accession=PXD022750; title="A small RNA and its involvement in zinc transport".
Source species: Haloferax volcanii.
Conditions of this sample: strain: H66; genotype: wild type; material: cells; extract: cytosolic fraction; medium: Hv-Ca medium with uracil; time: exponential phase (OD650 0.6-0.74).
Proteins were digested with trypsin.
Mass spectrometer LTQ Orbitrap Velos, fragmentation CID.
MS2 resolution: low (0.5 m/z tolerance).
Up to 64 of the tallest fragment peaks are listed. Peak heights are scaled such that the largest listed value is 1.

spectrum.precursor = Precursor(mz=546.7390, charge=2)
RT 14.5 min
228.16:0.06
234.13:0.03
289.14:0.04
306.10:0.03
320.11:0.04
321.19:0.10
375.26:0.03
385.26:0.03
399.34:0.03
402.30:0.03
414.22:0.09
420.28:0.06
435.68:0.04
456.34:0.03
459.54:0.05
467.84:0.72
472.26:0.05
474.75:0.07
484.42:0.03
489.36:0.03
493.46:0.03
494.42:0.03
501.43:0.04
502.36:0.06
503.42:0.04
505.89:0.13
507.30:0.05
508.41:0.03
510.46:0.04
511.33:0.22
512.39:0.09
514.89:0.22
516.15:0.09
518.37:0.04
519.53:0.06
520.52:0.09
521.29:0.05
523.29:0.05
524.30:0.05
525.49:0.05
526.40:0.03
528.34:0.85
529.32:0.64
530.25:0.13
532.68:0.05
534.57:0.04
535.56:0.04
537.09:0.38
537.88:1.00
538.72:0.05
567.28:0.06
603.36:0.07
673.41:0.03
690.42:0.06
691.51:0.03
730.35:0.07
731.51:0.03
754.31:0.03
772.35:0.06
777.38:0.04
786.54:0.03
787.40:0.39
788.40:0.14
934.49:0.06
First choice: ASM[Oxidation]GYM[Oxidation]VSSK
Estimated confidence: firm, 99%
Mods: oxidation on M3 and oxidation on M6
Mass error: +0.7 ppm
Source protein: Proteasome subunit beta (psmB, D4GYZ1)
Species: Haloferax volcanii
Peaks accounted for: 234.13 y2; 306.10 b3; 321.19 y3; 402.30 y4-H2O; 420.28 y4; 467.84 y8(2+); 511.33 y9(2+); 537.88 parent-H2O(2+); 567.28 y5; 673.41 b6; 730.35 y6; 731.51 y6 13C; 754.31 b7-H2O; 772.35 b7; 787.40 y7; 788.40 y7 13C; 934.49 y8